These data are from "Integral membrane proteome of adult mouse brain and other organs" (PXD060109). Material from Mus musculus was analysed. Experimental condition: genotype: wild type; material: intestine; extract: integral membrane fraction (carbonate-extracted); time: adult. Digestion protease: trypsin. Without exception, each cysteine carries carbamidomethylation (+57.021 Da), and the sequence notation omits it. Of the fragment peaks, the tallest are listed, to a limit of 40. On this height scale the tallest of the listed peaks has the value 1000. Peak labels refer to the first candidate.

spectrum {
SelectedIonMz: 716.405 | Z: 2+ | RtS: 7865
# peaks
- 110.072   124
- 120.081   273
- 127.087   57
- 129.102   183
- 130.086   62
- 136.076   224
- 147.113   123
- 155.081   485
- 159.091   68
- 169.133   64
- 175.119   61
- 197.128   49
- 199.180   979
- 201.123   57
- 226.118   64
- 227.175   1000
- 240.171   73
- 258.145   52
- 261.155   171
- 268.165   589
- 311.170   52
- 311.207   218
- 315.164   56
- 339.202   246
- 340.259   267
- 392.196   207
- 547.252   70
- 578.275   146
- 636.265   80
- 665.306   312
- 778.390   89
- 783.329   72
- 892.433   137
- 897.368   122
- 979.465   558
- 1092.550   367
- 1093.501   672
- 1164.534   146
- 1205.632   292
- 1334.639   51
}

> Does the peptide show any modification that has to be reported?
No, nothing to report.

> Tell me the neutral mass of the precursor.
1430.795 Da; that is (m/z − 1.00728) times 2.

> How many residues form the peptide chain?
Residue count: 13.

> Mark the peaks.
mz,ion
129.10,y1-H2O
130.09,y1-NH3
147.11,y1
159.09,imm W
199.18,a2
201.12,int(LS)
227.18,b2
261.16,y3
315.16,int(LSN)
340.26,b3
392.20,y4
578.28,y5
665.31,y6
778.39,y7
892.43,y8
979.47,y9
1092.55,y10
1205.63,y11

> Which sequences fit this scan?
LIILSNISWMGGK (high)